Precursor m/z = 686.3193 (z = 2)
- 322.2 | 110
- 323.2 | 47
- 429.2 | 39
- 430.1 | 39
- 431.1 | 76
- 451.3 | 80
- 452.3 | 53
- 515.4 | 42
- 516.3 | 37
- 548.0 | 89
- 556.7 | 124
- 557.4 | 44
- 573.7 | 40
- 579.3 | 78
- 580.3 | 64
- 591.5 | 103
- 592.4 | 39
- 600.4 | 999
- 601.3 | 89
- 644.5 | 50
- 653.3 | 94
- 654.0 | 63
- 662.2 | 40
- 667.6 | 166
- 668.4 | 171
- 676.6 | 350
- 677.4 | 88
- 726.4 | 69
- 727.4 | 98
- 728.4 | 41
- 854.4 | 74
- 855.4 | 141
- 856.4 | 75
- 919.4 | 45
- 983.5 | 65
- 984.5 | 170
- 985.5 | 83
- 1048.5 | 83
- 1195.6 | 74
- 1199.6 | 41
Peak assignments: 984.5: y8, 644.5: b5, 548.0: y9-18^2+ or b9-18^2+, 556.7: y9^2+ or b9^2+, 985.5: y8 isotope
Best candidate: QMQQQEHDSLK (highly likely, 90%)
PTMs: none
Share of listed intensity explained: 12%
Protein's organism: Homo sapiens

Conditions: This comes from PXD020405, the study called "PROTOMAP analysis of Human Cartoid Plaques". In terms of species, the sample is from Homo sapiens. Experimental condition: material: carotid atherosclerotic plaque tissue; clinical group: carotid atherosclerosis; method: SDS-PAGE in-gel tryptic digest, label-free LC-MS/MS; fraction: gel band 5. The enzyme used for digestion was trypsin. Fragment ions were generated by CID. Fragments were measured at unit resolution, so match them within 0.5 m/z.